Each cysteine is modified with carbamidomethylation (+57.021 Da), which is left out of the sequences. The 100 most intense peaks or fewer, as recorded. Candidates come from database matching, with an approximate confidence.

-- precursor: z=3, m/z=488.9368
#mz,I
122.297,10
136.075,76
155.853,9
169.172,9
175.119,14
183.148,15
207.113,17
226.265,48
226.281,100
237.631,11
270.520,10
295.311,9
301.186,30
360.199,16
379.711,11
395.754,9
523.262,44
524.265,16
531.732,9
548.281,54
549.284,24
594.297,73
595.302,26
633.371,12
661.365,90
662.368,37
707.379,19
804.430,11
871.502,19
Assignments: b5 at 661.37; imm Y at 136.08; y5 at 594.30; b4 at 548.28; y4 at 523.26; b5 isotope at 662.37; y5 isotope at 595.30; b4 isotope at 549.28; y6 at 707.38; b7 at 871.50; y4 isotope at 524.27; y3 at 360.20; y1 at 175.12; a5 at 633.37; b6^2+ at 379.71; y7 at 804.43
Assignment: VRYELPLAYANR
Confidence in the match: 99%
Mods: none
Chemical formula: C67H105N19O18
Monoisotopic mass: 1463.7885 Da
Error: +0.0 ppm
Intensity explained: 65%
Cleavages seen: 7 of 11
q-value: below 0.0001
From protein: Uncharacterized protein (CHLRE_02g093350v5, A0A2K3E1E9)
Residues: 293-304
Neutral mass: 1463.789 Da

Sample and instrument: The study covers Synechocystis sp. PCC 6803 and Chlamydomonas reinhardtii. Digitonin lysis, anti-VIPP1 (Protein A Dynabeads) or anti-FLAG M2 immunoprecipitation, SDS-PAGE, in-gel reduction, alkylation and trypsin digestion; nano-LC C18 with Orbitrap Exploris 480 FAIMS DDA or Orbitrap Astral DIA. The sample: extract: co-immunoprecipitation eluate, in-gel trypsin digest. The protein sample was treated with trypsin for digestion. Fragmentation was carried out by HCD.